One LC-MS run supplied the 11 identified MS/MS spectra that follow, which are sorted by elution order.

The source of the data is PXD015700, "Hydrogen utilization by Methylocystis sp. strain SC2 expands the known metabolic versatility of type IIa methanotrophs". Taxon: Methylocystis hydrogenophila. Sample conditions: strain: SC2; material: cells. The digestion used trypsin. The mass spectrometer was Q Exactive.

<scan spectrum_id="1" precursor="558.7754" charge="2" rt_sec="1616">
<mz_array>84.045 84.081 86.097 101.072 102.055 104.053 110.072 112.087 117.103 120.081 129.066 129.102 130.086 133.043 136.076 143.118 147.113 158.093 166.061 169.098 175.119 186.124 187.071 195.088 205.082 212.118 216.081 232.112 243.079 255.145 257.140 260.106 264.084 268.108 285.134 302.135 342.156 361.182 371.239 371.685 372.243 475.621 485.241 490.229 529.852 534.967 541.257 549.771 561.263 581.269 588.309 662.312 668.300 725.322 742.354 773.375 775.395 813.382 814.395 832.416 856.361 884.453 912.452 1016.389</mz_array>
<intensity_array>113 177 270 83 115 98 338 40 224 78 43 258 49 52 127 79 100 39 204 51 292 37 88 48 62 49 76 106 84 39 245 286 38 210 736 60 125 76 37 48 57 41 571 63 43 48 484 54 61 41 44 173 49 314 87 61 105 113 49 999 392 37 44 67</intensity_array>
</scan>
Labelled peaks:
175.119  y1 +R
361.182  y3 +GE
490.229  y4 +E
561.263  y5 +A
662.312  y6 +T
775.395  y7 +L
832.416  y8 +G
485.241  y9++ +H
285.134  b2 +FH
342.156  b3 +G
813.382  b8
158.093  y1-NH3
257.140  a2
549.771  precursor-H2O++
187.071  int. EG
195.088  int. HG
302.135  int. TAE
84.045  Imm-E-H2O
86.097  Imm-L/I
102.055  Imm-E
110.072  Imm-H
112.087  Imm-R-NH3
120.081  Imm-F
Peptide: FHGLTAEGER, 0.99
Mods: none
Elemental formula: C48H73N15O16
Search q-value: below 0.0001
Residues the ladder does not order: none

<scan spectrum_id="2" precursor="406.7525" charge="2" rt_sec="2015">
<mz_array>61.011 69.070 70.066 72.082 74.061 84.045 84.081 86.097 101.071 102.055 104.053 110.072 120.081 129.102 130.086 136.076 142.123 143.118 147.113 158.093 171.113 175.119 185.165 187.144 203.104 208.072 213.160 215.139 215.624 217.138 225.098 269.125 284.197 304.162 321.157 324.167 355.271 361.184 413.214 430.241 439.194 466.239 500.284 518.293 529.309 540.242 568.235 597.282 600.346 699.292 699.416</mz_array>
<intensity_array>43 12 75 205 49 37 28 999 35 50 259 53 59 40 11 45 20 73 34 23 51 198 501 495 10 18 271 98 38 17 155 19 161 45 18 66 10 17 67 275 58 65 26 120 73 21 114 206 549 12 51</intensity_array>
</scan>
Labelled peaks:
175.119  y1 +R
430.241  y4 +PSA
215.624  y4++
529.309  y5 +V
600.346  y6 +A
699.416  y7 +V
213.160  b2 +IV
284.197  b3 +A
158.093  y1-NH3
413.214  y4-NH3
185.165  a2
143.118  int. VA-CO
171.113  int. VA
70.066  Imm-P
72.082  Imm-V
86.097  Imm-L/I
Peptide: IVAVPSAR, 0.98
Mods: none
Elemental formula: C36H65N11O10
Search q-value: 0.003
Protein match: Inorganic pyrophosphatase (ppa, A0ABX6EIA2)
Residues the ladder does not order: P5-A7

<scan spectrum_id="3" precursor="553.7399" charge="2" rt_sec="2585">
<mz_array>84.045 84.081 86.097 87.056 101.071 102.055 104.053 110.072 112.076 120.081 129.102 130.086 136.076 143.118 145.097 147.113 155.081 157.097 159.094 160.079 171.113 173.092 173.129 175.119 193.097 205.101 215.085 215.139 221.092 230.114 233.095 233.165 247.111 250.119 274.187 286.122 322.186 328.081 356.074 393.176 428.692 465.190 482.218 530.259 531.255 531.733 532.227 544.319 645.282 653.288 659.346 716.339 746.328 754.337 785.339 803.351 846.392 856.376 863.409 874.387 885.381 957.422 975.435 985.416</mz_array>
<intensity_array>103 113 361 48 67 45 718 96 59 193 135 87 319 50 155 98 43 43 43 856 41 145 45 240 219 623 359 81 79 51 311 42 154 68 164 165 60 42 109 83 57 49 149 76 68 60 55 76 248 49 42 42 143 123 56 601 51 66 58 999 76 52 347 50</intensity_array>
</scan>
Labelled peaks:
175.119  y1 +R
322.186  y2 +F
482.218  y3 +C(+57.02)
645.282  y4 +Y
746.328  y5 +T
803.351  y6 +G
874.387  y7 +A
975.435  y8 +T
233.095  b2 +MT
465.190  y3-NH3
785.339  y6-H2O
393.176  y6-H2O++
856.376  y7-H2O
428.692  y7-H2O++
957.422  y8-H2O
215.085  b2-H2O
286.122  b3-H2O
205.101  a2
145.097  int. TA-CO
155.081  int. TA-H2O
173.092  int. TA
230.114  int. TAG
104.053  Imm-M
120.081  Imm-F
136.076  Imm-Y
Peptide: MTAGTYC(+57.02)FR, 0.99
Mods: carbamidomethylation on C7
Elemental formula: C47H71N13O14S2
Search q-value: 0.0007
Protein match: Serine--tRNA ligase (serS, A0ABX6ECW6)
Residues the ladder does not order: none

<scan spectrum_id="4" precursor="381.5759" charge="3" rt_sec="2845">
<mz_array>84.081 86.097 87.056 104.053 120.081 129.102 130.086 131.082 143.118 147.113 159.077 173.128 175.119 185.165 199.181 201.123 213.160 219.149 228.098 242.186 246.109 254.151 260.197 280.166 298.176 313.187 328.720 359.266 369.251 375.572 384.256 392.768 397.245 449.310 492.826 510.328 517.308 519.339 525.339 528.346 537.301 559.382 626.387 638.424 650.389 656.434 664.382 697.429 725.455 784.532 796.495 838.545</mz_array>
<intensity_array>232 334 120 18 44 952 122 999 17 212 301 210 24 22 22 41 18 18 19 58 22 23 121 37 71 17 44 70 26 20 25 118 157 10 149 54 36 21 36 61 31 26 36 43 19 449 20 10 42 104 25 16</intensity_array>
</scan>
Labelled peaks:
147.113  y1 +K
260.197  y2 +I
359.266  y3 +V
559.382  y5 +SI
656.434  y6 +P
328.720  y6++
784.532  y7 +K
392.768  y7++
449.310  y8++ +L
492.826  y9++ +S
528.346  y10++ +A
159.077  b2 +SA
246.109  b3 +S
129.102  y1-H2O
130.086  y1-NH3
242.186  y2-H2O
638.424  y6-H2O
384.256  y7-NH3++
519.339  y10-H2O++
228.098  b3-H2O
131.082  a2
375.572  precursor-H2O+++
173.128  int. SL-CO
185.165  int. IV-CO
201.123  int. SL
213.160  int. IV
280.166  int. PSI-H2O
298.176  int. PSI
313.187  int. KPS
397.245  int. PSIV
510.328  int. PSIVI
84.081  Imm-K-NH3
86.097  Imm-L/I
Peptide: SASLKPSIVIK, 0.99
Mods: none
Elemental formula: C52H95N13O15
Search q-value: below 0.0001
Protein match: DNA-directed RNA polymerase subunit beta' (rpoC, A0A9W6LR85)
Residues the ladder does not order: S7-I8

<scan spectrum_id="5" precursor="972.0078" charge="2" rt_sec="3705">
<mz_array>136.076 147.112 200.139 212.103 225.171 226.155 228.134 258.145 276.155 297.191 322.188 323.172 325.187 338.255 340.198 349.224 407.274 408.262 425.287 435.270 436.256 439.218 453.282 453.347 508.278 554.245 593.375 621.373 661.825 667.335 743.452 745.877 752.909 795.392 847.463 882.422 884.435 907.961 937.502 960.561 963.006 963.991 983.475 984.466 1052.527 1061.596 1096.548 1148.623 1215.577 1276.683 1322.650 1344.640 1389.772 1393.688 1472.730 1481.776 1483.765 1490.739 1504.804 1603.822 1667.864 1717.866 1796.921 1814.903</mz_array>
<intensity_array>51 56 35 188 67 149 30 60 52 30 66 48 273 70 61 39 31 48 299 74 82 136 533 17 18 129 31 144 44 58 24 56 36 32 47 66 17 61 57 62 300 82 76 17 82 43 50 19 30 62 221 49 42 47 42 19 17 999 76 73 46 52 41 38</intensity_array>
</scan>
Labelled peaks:
147.112  y1 +K
276.155  y2 +E
439.218  y3 +Y
554.245  y4 +D
667.335  y5 +I
795.392  y6 +Q
882.422  y7 +S
983.475  y8 +T
1096.548  y9 +I
1322.650  y11 +PE
661.825  y11++
1393.688  y12 +A
1490.739  y13 +P
745.877  y13++
1603.822  y14 +I
1717.866  y15 +N
1814.903  y16 +P
907.961  y16++
226.155  b2 +KP
340.198  b3 +N
453.282  b4 +I
621.373  b6 +PA
847.463  b8 +PE
960.561  b9 +I
1061.596  b10 +T
1148.623  b11 +S
1276.683  b12 +Q
1389.772  b13 +I
1504.804  b14 +D
752.909  b14++
1667.864  b15 +Y
1796.921  b16 +E
258.145  y2-H2O
1472.730  y13-H2O
322.188  b3-H2O
323.172  b3-NH3
435.270  b4-H2O
436.256  b4-NH3
425.287  a4
593.375  a6
963.006  precursor-H2O++
200.139  int. NI-CO
212.103  int. PN
228.134  int. NI
325.187  int. PNI
508.278  int. PAPEI
136.076  Imm-Y
Peptide: KPNIPAPEITSQIDYEK, 0.99
Mods: none
Elemental formula: C87H139N21O29
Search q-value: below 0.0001
Residues the ladder does not order: P7-E8

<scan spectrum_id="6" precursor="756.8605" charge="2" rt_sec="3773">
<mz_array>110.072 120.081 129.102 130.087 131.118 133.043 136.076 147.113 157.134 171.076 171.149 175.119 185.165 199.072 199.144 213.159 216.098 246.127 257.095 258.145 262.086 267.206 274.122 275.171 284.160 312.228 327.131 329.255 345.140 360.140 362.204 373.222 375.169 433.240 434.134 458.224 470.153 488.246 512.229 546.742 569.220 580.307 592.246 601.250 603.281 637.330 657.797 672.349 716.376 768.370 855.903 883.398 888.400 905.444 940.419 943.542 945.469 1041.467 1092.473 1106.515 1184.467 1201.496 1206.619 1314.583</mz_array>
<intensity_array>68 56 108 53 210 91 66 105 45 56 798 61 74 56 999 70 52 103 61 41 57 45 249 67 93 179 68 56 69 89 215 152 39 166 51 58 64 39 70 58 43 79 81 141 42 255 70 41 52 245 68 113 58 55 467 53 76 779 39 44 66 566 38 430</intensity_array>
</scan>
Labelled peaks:
147.113  y1 +K
275.171  y2 +Q
362.204  y3 +S
433.240  y4 +A
580.307  y5 +F
637.330  y6 +G
768.370  y7 +M
883.398  y8 +D
940.419  y9 +G
1041.467  y10 +T
1201.496  y11 +C(+57.02)
601.250  y11++
1314.583  y12 +L
657.797  y12++
199.144  b2 +VV
312.228  b3 +L
129.102  y1-H2O
130.087  y1-NH3
258.145  y2-NH3
512.229  y10-H2O++
1184.467  y11-NH3
592.246  y11-H2O++
171.149  a2
185.165  int. VL-CO
213.159  int. VL
216.098  int. SQ
246.127  int. LC(+57.02)-CO
262.086  int. C(+57.02)T
274.122  int. LC(+57.02)
375.169  int. LC(+57.02)T
434.134  int. C(+57.02)TGD
120.081  Imm-F
133.043  Imm-C(cam)
Peptide: VVLC(+57.02)TGDMGFASQK, 0.99
Mods: carbamidomethylation on C4
Elemental formula: C64H105N17O21S2
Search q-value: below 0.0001
Residues the ladder does not order: none

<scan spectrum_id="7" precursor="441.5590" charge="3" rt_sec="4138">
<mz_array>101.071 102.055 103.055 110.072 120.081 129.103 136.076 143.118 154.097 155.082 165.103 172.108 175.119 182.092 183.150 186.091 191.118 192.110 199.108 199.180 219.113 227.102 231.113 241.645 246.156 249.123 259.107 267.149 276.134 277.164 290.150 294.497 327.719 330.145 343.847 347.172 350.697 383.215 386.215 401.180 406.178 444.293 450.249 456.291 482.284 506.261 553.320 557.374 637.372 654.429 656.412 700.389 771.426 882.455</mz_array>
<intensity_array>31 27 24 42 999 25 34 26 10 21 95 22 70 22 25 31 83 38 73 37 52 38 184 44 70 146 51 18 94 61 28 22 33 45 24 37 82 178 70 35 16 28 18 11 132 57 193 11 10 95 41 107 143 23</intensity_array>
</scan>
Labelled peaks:
175.119  y1 +R
246.156  y2 +A
383.215  y3 +H
192.110  y3++
482.284  y4 +V
241.645  y4++
553.320  y5 +A
277.164  y5++
700.389  y6 +F
350.697  y6++
771.426  y7 +A
386.215  y7++
450.249  y8++ +Q
882.455  y8-NH3
259.107  b2-H2O
406.178  b3-H2O
102.055  a1
249.123  a2
191.118  int. AF-CO
219.113  int. AF
276.134  int. FQ
290.150  int. AFA
347.172  int. FQA
101.071  Imm-Q
110.072  Imm-H
120.081  Imm-F
Peptide: EFFQAFAVHAR, 0.99
Mods: none
Elemental formula: C63H87N17O15
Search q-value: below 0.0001
Protein match: Imidazoleglycerol-phosphate dehydratase (hisB, A0ABX6EJQ3)
Residues the ladder does not order: E1-F3

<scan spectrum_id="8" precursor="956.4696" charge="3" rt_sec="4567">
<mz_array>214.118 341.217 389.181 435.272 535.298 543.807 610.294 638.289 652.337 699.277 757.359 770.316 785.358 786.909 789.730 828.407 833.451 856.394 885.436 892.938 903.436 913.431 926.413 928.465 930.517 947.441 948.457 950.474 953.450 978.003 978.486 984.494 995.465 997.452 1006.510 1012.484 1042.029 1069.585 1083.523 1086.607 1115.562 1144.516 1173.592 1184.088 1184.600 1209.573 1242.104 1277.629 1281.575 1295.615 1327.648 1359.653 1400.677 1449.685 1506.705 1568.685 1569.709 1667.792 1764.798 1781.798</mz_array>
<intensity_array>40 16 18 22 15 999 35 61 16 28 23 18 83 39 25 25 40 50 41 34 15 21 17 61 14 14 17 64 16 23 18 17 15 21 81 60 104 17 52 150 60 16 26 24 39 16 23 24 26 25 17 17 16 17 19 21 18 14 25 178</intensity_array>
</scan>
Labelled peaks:
435.272  y3 +FLR
833.451  y7
1086.607  y9 +PR
543.807  y9++
786.909  y13++
892.938  y15++ +PD
928.465  y16++ +A
978.003  y17++ +V
1006.510  y18++ +G
1042.029  y19++ +A
1115.562  y20++ +F
1184.088  y21++ +H
1327.648  y24++ +TAD
885.436  y24+++
214.118  b2 +NV
638.289  b6
785.358  b7 +F
856.394  b8 +A
1012.484  b10 +GV
1083.523  b11 +A
1295.615  b13 +PD
1781.798  b17
1069.585  y9-NH3
535.298  y9-NH3++
1184.600  y10-NH3
995.465  b10-NH3
610.294  a6
757.359  a7
984.494  a10
950.474  precursor-H2O+++
652.337  int. PRPTAE
Peptide: NVTADHFAGVAPDEIEDPRPTAEFLR, 0.90
Mods: none
Elemental formula: C126H191N35O42
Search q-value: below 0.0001
Residues the ladder does not order: N1-V2, T3-D5, P12-D13, E14-D17, P18-R19, P20-E23, F24-R26

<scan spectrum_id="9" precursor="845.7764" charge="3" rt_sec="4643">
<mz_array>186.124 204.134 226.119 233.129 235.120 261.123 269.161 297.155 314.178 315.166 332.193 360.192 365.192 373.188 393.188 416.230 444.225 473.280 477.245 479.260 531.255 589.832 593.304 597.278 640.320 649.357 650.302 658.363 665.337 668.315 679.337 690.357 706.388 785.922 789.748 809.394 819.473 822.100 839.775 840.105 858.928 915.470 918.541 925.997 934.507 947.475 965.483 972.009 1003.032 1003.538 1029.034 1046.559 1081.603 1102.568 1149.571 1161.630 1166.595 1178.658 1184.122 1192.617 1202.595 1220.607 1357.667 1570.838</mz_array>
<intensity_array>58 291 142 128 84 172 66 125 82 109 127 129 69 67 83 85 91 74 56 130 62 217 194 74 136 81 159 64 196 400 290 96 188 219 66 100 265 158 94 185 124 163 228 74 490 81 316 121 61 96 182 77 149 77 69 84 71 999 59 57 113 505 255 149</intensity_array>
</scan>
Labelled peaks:
204.134  y2 +GK
332.193  y3 +Q
479.260  y4 +F
593.304  y5 +N
706.388  y6 +L
819.473  y7 +L
918.541  y8 +V
1081.603  y9 +Y
1178.658  y10 +P
589.832  y10++
658.363  y11++ +H
1570.838  y14 +PSA
785.922  y14++
934.507  y17++ +PTV
1003.032  y18++ +H
1046.559  y19++ +S
1184.122  y22++ +GAF
789.748  y22+++
822.100  y23+++ +P
226.119  b3 +APG
297.155  b4 +A
444.225  b5 +F
531.255  b6 +S
668.315  b7 +H
965.483  b10 +PTV
1149.571  b12 +PS
1220.607  b13 +A
1357.667  b14 +H
679.337  b14++
809.394  b16++ +PY
858.928  b17++ +V
915.470  b18++ +L
972.009  b19++ +L
1029.034  b20++ +N
1102.568  b21++ +F
1166.595  b22++ +Q
186.124  y2-H2O
315.166  y3-NH3
1161.630  y10-NH3
925.997  y17-NH3++
650.302  b7-H2O
947.475  b10-H2O
1202.595  b13-H2O
269.161  a4
416.230  a5
640.320  a7
1192.617  a13
839.775  precursor-H2O+++
840.105  precursor-NH3+++
233.129  int. PY-CO
235.120  int. HP
261.123  int. PY
360.192  int. PYV
373.188  int. PGAF
393.188  int. PSAH
597.278  int. PGAFSH
1003.538  y18++ isotope
Peptide: APGAFSHPTVPSAHPYVLLNFQGK, 0.98
Mods: none
Elemental formula: C119H175N31O31
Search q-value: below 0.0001
Residues the ladder does not order: P8-V10, P11-S12, G23-K24

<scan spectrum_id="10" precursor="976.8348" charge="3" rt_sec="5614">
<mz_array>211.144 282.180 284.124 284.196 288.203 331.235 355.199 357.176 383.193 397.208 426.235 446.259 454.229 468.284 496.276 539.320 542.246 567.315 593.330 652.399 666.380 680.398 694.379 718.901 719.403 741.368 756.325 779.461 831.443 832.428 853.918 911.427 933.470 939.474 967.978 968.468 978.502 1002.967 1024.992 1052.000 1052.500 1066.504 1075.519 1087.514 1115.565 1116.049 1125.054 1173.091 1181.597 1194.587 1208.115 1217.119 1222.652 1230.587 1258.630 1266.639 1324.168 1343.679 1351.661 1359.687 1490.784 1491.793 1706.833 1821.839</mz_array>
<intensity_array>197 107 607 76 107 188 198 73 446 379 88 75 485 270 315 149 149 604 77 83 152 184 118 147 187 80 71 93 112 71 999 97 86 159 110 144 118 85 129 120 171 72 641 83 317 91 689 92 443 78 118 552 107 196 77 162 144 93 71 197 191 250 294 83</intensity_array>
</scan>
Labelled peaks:
331.235  y3 +AIK
446.259  y4 +D
593.330  y5 +F
694.379  y6 +T
831.443  y7 +H
978.502  y8 +F
1115.565  y9 +H
1230.587  y10 +D
1343.679  y11 +L
1706.833  y14 +PEH
853.918  y14++
1821.839  y15 +D
911.427  y15++
967.978  y16++ +I
1024.992  y17++ +N
1075.519  y18++ +T
1125.054  y19++ +V
1181.597  y20++ +I
1217.119  y21++ +A
1266.639  y22++ +V
1324.168  y23++ +D
1359.687  y24++ +A
211.144  b2 +LP
282.180  b3 +A
397.208  b4 +D
496.276  b5 +V
567.315  b6 +A
680.398  b7 +I
779.461  b8 +V
1222.652  b12
1066.504  y18-H2O++
1116.049  y19-H2O++
1173.091  y20-NH3++
1208.115  y21-H2O++
468.284  a5
539.320  a6
652.399  a7
284.124  int. PAD
284.196  int. VAI
357.176  int. ADVA
383.193  int. PADV
454.229  int. PADVA
Peptide: LPADVAIVTNIDPEHLDHFHTFDAIK, 0.99
Mods: none
Elemental formula: C134H202N34O40
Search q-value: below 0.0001
Residues the ladder does not order: L1-P2, P13-H15, A24-K26

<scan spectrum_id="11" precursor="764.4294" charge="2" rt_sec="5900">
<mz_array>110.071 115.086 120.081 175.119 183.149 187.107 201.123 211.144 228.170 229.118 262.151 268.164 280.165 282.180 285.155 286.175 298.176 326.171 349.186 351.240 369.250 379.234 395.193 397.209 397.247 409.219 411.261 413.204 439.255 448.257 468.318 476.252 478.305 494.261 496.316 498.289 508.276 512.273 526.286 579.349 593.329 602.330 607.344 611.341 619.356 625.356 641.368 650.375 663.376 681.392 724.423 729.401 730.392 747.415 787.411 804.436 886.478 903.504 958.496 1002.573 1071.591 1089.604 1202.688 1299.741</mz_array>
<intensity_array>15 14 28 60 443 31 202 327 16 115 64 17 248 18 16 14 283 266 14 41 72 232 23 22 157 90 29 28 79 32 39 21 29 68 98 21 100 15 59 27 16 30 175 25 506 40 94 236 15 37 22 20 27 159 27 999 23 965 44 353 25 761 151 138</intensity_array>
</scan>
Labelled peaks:
175.119  y1 +R
262.151  y2 +S
409.219  y3 +F
619.356  y5 +PI
747.415  y6 +Q
804.436  y7 +G
903.504  y8 +V
1002.573  y9 +V
1089.604  y10 +S
1202.688  y11 +L
1299.741  y12 +P
650.375  y12++
229.118  b2 +DL
326.171  b3 +P
439.255  b4 +L
526.286  b5 +S
625.356  b6 +V
724.423  b7 +V
602.330  y5-NH3
729.401  y6-H2O
730.392  y6-NH3
787.411  y7-NH3
886.478  y8-NH3
1071.591  y10-H2O
593.329  y11-NH3++
641.368  y12-H2O++
508.276  b5-H2O
607.344  b6-H2O
201.123  a2
298.176  a3
411.261  a4
498.289  a5
183.149  int. LP-CO
187.107  int. SV
211.144  int. LP
268.164  int. SVV-H2O
285.155  int. VGQ
286.175  int. SVV
397.247  int. PLSV
496.316  int. PLSVV
120.081  Imm-F
Peptide: DLPLSVVGQPIFSR, 0.99
Mods: none
Elemental formula: C70H114N18O20
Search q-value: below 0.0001
Residues the ladder does not order: D1-L2, P10-I11